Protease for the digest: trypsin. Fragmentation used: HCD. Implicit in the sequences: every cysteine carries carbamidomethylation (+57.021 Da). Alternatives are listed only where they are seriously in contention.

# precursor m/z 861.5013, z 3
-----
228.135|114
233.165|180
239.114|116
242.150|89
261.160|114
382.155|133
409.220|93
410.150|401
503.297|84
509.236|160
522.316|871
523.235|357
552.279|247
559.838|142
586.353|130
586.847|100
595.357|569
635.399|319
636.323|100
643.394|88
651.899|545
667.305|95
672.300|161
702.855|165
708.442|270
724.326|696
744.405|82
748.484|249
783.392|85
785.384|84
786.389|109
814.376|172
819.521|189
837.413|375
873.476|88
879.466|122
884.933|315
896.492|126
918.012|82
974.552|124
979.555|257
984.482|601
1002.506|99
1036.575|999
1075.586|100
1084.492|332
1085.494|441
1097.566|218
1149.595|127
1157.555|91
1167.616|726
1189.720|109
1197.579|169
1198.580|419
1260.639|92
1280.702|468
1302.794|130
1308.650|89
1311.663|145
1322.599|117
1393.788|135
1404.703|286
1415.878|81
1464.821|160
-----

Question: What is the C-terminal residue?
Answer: Arginine (R).

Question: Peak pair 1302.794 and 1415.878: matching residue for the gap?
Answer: Difference 113.084, in line with leucine or isoleucine (L/I) (residue mass 113.084).

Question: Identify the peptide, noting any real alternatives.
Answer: HTGIKIVQQIAILMGCAILPHLR
Assignment confidence: 99%

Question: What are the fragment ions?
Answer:
VQ internal 228.135
b(2) 239.114
QI internal 242.150
b(4) 409.220
b(9)++ 503.297
y(4) 522.316
b(10)++ 559.838
b(11)-H2O++ 586.353
b(11)-NH3++ 586.847
b(11)++ 595.357
y(5) 635.399
b(12)++ 651.899
b(13)++ 708.442
y(6) 748.484
y(7) 819.521
b(16)-H2O++ 873.476
b(17)++ 918.012
b(18)++ 974.552
y(8) 979.555
y(9) 1036.575
y(10) 1167.616
y(11) 1280.702
b(12) 1302.794
y(12) 1393.788
b(13) 1415.878
y(13) 1464.821

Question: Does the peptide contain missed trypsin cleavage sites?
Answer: n = 1; after K5.